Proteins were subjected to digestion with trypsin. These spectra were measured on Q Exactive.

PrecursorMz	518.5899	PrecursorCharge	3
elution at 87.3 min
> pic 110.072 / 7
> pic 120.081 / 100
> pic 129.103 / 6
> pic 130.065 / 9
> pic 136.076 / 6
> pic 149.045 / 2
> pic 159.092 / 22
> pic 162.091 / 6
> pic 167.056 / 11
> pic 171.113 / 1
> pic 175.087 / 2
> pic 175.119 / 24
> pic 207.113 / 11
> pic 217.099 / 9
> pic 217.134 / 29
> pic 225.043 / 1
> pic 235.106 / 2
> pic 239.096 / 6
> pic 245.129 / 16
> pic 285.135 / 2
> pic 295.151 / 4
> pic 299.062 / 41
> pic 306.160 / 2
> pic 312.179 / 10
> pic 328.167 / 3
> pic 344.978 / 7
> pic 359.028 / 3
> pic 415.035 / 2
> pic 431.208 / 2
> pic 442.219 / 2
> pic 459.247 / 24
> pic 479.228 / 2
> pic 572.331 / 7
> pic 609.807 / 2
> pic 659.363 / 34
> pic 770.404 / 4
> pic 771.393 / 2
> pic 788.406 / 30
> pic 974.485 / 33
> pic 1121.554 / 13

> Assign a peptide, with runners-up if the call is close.
1. FSTPFWESIFHR (confidence 99%)

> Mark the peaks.
110.072 imm. H | 120.081 imm. F | 159.092 imm. W | 175.119 y1 | 207.113 a2 | 217.099 b2-18 | 217.134 PF-28 internal | 235.106 b2 | 245.129 PF internal | 285.135 FH internal | 295.151 y2-17 | 312.179 y2 | 431.208 PFW internal | 442.219 y3-17 | 459.247 y3 | 479.228 y7-17^2+ | 572.331 y4 | 609.807 y9^2+ | 659.363 y5 | 788.406 y6 | 974.485 y7 | 1121.554 y8

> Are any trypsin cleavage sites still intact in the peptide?
Zero.

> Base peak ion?
The signal at m/z 120.081 corresponds to imm. F, namely the immonium ion of phenylalanine.

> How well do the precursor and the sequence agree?
We calculate m/z 518.5894, so the error is +1.0 ppm.

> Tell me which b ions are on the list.
b2.